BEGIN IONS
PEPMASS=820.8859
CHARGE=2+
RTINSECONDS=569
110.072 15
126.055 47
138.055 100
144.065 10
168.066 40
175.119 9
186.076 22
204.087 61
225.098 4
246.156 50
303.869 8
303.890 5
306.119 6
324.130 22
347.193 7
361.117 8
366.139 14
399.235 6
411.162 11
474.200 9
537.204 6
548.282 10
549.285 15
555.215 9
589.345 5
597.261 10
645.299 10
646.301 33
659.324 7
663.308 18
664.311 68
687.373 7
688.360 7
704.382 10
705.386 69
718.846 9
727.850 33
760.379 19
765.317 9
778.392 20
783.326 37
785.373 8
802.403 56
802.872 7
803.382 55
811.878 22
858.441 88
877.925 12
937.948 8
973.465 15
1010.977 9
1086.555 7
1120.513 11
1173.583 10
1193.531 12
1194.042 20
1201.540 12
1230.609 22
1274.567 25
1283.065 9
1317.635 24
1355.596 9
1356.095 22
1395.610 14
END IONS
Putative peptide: ADHSGSLDPTNKGDAR
Confidence in the match: almost certain
Formula: C65H105N23O27
Precursor mass error: +1.4 ppm
Share of listed intensity explained: 32%
Bonds covered: 10 of 15
Source protein: G protein-regulated inducer of neurite outgrowth 3 (GPRIN3, Q6ZVF9)
Residues: 521-536
Species: Homo sapiens
Neutral mass: 1639.757 Da
Stretches of unproven order: P9-D14
Labelled peaks:
858.441,y8
246.156,y2
783.326,b8
727.850,y14++
1317.635,y13
1230.609,y12
811.878,prec-H2O++
324.130,b3
973.465,y9
110.072,imm H
1395.610,b14
411.162,b4
1173.583,y11
175.119,y1
718.846,y14-H2O++
555.215,b6
765.317,b8-H2O
785.373,y15++
1086.555,y10
659.324,y13++
306.119,b3-H2O
537.204,b6-H2O

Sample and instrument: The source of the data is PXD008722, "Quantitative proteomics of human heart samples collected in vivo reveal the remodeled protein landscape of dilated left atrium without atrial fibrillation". The sample material stems from Homo sapiens. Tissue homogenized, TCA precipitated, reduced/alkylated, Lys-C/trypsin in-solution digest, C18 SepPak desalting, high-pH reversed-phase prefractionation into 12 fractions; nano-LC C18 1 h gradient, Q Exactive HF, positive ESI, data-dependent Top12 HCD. Sample details: material: right atrium biopsy; clinical group: mitral valve regurgitation; fraction: 10. The digestion used trypsin. Method used for fragmentation: HCD.